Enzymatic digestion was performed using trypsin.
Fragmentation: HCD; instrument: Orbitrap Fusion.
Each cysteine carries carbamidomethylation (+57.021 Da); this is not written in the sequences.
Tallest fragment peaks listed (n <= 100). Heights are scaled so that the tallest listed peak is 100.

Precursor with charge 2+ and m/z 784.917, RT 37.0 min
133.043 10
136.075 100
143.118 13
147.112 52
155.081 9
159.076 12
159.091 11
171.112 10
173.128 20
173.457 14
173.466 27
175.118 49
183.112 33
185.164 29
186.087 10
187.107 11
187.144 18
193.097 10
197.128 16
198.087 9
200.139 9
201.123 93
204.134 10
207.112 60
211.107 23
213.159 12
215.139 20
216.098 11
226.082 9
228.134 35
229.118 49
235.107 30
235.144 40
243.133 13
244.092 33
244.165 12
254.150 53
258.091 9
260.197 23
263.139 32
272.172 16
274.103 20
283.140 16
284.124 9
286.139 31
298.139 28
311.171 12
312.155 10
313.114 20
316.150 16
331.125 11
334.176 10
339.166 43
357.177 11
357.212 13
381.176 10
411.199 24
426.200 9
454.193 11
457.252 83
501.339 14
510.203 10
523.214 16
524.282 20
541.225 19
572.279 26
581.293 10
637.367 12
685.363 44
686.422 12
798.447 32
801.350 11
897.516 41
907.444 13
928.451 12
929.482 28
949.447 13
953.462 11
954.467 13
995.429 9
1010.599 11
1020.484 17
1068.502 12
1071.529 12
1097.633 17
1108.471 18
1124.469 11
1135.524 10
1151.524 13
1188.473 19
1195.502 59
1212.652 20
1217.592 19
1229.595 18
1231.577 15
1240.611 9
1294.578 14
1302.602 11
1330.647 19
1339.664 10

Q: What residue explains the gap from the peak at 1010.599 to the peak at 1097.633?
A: The separation is 87.034, consistent with serine (S) at residue mass 87.032.

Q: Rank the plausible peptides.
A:
- EVQDSLNPGQQIIK - 0.99

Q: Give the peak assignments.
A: 147.112 [y1], 201.123 [a2], 211.107 [b2-H2O], 229.118 [b2], 260.197 [y2], 283.140 [int. PGQ], 298.139 [int. DSL-H2O], 313.114 [int. QDS-H2O], 316.150 [int. DSL], 331.125 [int. QDS], 339.166 [b3-H2O], 357.177 [b3], 411.199 [int. PGQQ], 454.193 [b4-H2O], 501.339 [y4], 524.282 [int. PGQQI], 541.225 [b5-H2O], 637.367 [int. PGQQII], 686.422 [y6], 897.516 [y8], 1010.599 [y9], 1068.502 [b10], 1097.633 [y10], 1212.652 [y11]